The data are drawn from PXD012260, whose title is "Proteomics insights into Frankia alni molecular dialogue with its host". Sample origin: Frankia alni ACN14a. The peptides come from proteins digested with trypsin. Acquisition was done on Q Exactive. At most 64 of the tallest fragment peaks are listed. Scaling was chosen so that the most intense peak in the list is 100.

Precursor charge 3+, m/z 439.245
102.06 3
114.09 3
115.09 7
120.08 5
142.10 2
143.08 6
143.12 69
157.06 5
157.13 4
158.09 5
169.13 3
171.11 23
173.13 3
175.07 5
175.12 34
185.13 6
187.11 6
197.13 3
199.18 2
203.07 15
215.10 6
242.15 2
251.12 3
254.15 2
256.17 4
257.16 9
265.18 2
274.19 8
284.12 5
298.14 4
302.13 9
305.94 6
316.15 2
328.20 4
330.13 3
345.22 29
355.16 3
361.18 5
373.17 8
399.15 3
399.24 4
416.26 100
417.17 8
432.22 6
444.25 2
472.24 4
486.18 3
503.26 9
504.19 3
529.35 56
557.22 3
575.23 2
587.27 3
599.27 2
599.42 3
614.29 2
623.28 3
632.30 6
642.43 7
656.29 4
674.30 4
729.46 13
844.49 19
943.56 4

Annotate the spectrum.
y1 175.12 | y2 274.19 | y3 345.22 | y4 416.26 | y5 529.35 | y5²⁺ 265.18 | y6 642.43 | y7 729.46 | y8 844.49 | y9 943.56 | b2 171.11 | b4 373.17 | b5 472.24 | b6 587.27 | b7 674.30 | y1-NH3 158.09 | y2-NH3 257.16 | y3-NH3 328.20 | y4-NH3 399.24 | b4-H2O 355.16 | b7-H2O 656.29 | a2 143.12 | a5 444.25 | internal AA-CO 115.09 | internal AA 143.08 | internal IA-CO 157.13 | internal SD-CO 175.07 | internal IA 185.13 | internal VS 187.11 | internal SD 203.07 | internal DV 215.10 | internal AAV 242.15 | internal IAA 256.17 | internal VSD-H2O 284.12 | internal DSL-H2O 298.14 | internal VSD 302.13 | internal DSL 316.15 | internal DVD 330.13

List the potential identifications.
AVSDVDSLIAAVR (prob. 99%)

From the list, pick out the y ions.
y1, y2, y3, y4, y5, y6, y7, y8 and y9.

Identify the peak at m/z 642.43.
m/z 642.43 is due to y6, that is, the last 6 residues (LIAAVR), charge 1+.